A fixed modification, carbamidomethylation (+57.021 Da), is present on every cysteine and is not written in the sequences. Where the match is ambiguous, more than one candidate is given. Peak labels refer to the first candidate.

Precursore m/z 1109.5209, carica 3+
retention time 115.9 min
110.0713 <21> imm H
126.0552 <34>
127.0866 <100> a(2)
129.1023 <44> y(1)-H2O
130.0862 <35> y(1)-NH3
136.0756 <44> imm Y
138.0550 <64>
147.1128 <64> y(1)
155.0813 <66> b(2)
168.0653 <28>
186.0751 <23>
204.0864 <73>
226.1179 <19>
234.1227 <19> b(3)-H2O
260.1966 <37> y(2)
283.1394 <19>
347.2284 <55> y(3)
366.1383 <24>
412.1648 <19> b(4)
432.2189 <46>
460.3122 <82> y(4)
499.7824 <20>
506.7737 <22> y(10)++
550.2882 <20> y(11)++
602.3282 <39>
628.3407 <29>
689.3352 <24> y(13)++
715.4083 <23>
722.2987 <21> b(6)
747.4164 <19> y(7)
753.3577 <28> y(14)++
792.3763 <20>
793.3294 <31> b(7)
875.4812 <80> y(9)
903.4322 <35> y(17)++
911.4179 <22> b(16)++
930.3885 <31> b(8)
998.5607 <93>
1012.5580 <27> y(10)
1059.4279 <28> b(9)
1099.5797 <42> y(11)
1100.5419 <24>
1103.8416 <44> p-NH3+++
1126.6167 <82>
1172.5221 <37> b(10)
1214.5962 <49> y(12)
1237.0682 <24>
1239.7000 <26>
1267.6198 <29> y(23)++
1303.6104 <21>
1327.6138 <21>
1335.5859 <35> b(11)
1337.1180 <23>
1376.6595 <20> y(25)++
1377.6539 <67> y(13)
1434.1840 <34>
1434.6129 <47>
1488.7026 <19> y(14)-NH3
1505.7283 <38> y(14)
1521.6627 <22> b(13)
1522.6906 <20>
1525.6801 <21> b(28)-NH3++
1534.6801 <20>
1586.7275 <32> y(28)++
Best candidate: GPPCYFAHELYSVSNVQYDSHGATADISLK (99%)
Mods: only the fixed ones | Molecular formula: C148H216N38O48S | Calculated monoisotopic mass: 3325.5350 Da | Precursor mass error: +1.8 ppm | Matched intensity: 61% | Source protein: Sucrase-isomaltase, intestinal (Mgam, A0A571BF69) | Location: 967-996 | Organism: Mus musculus | Order not shown by the fragments: G1-P2, P3-C4, S12-V13, S14-V16, G22-A23, T24-D26

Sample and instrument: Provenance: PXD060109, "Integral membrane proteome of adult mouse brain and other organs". Origin (species): Mus musculus. The sample: genotype: wild type; material: intestine; extract: integral membrane fraction (carbonate-extracted); time: adult. Digestion was done with trypsin.